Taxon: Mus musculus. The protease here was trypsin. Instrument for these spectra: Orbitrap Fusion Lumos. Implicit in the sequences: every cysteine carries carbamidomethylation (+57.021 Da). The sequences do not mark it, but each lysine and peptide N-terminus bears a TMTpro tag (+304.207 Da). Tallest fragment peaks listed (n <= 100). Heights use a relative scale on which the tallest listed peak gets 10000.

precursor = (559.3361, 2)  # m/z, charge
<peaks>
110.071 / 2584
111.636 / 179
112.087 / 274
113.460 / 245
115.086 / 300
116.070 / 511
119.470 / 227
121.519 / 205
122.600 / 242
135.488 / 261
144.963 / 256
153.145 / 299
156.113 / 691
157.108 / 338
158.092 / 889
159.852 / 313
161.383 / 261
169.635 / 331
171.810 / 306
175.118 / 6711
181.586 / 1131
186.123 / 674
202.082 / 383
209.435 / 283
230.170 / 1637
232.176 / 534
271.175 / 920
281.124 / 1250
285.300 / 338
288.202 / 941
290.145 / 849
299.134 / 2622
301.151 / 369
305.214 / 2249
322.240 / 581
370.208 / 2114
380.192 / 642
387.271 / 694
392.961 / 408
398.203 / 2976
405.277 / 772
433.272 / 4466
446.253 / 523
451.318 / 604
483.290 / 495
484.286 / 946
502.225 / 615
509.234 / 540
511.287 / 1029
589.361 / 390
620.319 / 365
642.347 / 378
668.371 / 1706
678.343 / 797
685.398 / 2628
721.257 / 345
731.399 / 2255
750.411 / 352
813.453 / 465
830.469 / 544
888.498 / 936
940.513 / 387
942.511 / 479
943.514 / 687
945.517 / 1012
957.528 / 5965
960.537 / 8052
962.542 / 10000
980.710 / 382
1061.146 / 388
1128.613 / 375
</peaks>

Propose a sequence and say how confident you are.
QPSNVIR
Assignment confidence: 0.85

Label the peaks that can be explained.
imm R-NH3 112.087, y1-H2O 157.108, y1-NH3 158.092, y1 175.118, y2-NH3 271.175, internal-PSN-H2O 281.124, y2 288.202, internal-PSN 299.134, internal-SNV 301.151, tag ion 305.214, y3 387.271, internal-PSNV 398.203, a1 405.277, b1 433.272, y4-NH3 484.286, internal-PSNVI 511.287, a3 589.361, y6-NH3 668.371, y6 685.398, b4 731.399, b5 830.469